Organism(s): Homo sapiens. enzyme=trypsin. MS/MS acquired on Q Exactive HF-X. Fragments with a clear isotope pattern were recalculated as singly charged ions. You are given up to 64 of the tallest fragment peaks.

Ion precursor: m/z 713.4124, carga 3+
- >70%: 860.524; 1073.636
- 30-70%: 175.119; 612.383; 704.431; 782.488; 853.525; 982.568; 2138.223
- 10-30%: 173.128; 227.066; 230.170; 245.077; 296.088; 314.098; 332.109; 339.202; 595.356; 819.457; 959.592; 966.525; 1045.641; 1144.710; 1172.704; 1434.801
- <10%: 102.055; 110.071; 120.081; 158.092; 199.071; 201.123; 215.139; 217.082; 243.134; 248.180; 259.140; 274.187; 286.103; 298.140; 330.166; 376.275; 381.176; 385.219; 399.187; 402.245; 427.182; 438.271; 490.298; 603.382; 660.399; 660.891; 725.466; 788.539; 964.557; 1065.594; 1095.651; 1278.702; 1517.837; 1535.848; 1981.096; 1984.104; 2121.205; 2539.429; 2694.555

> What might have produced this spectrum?
  (+229.16)-K(+229.16)GTDVNVFN(+0.98)TILTTR - confident, 99%

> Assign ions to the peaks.
860.524 [b4] | 1073.636 [b6] | 704.431 [y6] | 982.568 [b14++] | 175.119 [y1] | 2138.223 [p] | 230.170 [tag ion] | 1172.704 [b7] | 819.457 [y7] | 966.525 [y8] | 1045.641 [a6] | 1144.710 [a7] | 959.592 [b5] | 1434.801 [b9] | 120.081 [imm(F)] | 1535.848 [b10] | 158.092 [y1-NH3] | 215.139 [internal TI] | 1517.837 [b10-H2O] | 330.166 [internal N(+0.98)TI] | 1278.702 [y11] | 217.082 [internal TD] | 603.382 [y5] | 259.140 [y2-NH3] | 490.298 [y4] | 199.071 [internal TD-H2O] | 1065.594 [y9]

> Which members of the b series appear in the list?
b4, b5, b6, b7, b9, b10 and b14.

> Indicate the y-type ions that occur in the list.
y1, y4, y5, y6, y7, y8, y9 and y11.